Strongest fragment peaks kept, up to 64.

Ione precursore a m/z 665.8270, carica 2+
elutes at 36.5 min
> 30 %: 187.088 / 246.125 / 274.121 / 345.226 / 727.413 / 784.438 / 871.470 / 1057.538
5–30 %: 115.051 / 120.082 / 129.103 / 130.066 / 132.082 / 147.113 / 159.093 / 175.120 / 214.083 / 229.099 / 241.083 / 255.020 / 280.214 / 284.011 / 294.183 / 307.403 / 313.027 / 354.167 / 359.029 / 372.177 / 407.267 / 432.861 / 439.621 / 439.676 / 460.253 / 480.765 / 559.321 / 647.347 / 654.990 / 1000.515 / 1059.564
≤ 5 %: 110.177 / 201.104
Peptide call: SWGESGPAVDGIR
Match probability: 99%
PTMs: none; Elemental formula: C57H87N17O20; Calculated mass: 1329.6313 Da; Mass error: +6.1 ppm; Intensity explained: 62%; Cleavages seen: 9 of 12; Protein: Uncharacterized protein C10orf55 (C10orf55, Q5SWW7); Organism: Homo sapiens; Residues the ladder does not order: S1-W2, P7-A8, G11-I12
Assigned peaks: 175.12 y1+; 345.23 y3+; 460.25 y4+; 559.32 y5+; 727.41 y7+; 784.44 y8+; 871.47 y9+; 1000.52 y10+; 1057.54 y11+; 274.12 b2+; 246.13 a2+; 159.09 immonium W

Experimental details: The sample was prepared from Homo sapiens. Precursors were fragmented using HCD.